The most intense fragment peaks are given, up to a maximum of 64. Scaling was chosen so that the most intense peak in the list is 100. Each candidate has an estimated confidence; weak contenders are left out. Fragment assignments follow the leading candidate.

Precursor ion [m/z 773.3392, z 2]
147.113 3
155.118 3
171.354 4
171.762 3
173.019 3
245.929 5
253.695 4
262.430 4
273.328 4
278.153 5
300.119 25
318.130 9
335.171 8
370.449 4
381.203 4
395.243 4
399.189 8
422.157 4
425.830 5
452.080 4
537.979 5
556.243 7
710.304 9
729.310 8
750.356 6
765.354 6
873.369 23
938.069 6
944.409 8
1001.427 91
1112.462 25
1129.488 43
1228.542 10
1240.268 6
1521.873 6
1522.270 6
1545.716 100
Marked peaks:
y1	147.113
y2	278.153
b3-H2O	300.119
b3	318.130
b4-H2O	399.189
y10-H2O(2+)	556.243
y6	710.304
y7	873.369
y8	944.409
y9	1001.427
y10-NH3	1112.462
y10	1129.488
y11	1228.542
Possible identities:
- ESTVQGAYSSEEMK [99%]
Modifications: none
Elemental formula: C63H100N16O27S
Mass error: -1.7 ppm
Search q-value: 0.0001
Residues whose order the peaks leave open: E1-T3, S9-E12

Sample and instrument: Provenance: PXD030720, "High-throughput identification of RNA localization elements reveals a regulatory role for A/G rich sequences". Sampled organism(s): Mus musculus. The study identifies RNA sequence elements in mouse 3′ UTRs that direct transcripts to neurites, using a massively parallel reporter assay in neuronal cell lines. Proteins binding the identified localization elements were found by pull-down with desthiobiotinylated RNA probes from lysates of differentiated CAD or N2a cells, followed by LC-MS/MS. Sample conditions: material: RNA pull-down eluate from differentiated neuronal cell lysate; extract: desthiobiotinylated RNA affinity purification. Protease used: trypsin. The spectra were recorded on Q Exactive HF. Processing: isotope clusters collapsed and converted to charge 1; other peaks left as measured.